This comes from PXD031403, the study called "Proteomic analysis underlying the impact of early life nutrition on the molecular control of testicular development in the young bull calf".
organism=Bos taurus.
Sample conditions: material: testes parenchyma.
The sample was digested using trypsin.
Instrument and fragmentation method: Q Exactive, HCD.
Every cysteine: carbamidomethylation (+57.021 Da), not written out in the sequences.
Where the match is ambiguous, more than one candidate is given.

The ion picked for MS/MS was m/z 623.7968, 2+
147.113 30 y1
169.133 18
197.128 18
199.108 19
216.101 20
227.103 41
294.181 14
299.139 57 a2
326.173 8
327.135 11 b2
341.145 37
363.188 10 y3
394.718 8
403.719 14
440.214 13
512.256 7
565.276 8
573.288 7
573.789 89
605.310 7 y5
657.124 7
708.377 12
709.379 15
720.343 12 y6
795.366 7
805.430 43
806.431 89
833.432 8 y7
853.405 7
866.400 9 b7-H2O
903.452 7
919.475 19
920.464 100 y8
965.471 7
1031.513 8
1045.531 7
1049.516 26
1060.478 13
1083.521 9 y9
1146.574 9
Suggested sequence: YYSLDELSEK 99%
PTMs: none
Monoisotopic mass: 1245.5765 Da
Matched intensity: 30%
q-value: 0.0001
Protein: Serine/threonine-protein phosphatase CPPED1 (CPPED1, Q58DC0)
Protein positions: 291-300
Organism: Bos taurus
Measured neutral mass: 1245.579 Da
Order not shown by the fragments: E6-L7, S8-E9
Apparently also in the isolation window: VPENPPSMVFK/2 at m/z 622.82, with b2 197.13, y2 294.18, b3 326.17, b4 440.21, y6 708.38, y7 805.43, y8 919.48